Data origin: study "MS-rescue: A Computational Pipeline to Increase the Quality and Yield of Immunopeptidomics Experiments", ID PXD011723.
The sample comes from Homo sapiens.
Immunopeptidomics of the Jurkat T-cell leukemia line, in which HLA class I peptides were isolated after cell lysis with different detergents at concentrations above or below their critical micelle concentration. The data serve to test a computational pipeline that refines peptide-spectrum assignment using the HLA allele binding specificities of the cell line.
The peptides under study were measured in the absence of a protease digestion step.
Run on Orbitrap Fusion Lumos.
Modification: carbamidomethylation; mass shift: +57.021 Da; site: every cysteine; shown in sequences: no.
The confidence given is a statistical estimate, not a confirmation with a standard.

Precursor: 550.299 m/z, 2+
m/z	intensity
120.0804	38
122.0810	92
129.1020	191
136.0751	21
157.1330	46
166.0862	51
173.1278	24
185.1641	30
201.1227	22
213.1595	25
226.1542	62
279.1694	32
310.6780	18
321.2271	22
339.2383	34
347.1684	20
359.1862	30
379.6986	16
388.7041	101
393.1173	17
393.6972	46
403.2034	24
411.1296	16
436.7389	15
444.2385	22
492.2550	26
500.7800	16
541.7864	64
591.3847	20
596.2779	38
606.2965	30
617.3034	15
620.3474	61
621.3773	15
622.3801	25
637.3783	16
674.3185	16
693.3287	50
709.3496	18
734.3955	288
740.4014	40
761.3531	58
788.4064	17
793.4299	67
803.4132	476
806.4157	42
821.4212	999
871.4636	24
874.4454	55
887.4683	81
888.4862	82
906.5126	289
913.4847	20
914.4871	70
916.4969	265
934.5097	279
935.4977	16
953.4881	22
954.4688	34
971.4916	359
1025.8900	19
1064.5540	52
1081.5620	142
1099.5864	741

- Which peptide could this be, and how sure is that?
  KPISGHNSLF
Posterior probability: 99%

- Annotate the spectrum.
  [(120.08, "Imm-F"), (166.09, "y1"), (173.13, "int IS-28"), (201.12, "int IS"), (226.15, "b2"), (279.17, "y2"), (310.68, "b6(2+)"), (321.23, "b3-18"), (339.24, "b3"), (359.19, "b7-17(2+)"), (492.26, "int PISGH"), (541.79, "parent-17(2+)"), (606.30, "int PISGHN"), (617.30, "y5"), (620.35, "b6"), (674.32, "y6"), (734.40, "b7"), (761.35, "y7"), (793.43, "a8"), (803.41, "b8-18"), (821.42, "b8"), (874.45, "y8"), (906.51, "a9"), (916.50, "b9-18"), (934.51, "b9"), (953.49, "y9-18"), (954.47, "y9-17"), (971.49, "y9"), (1099.59, "parent")]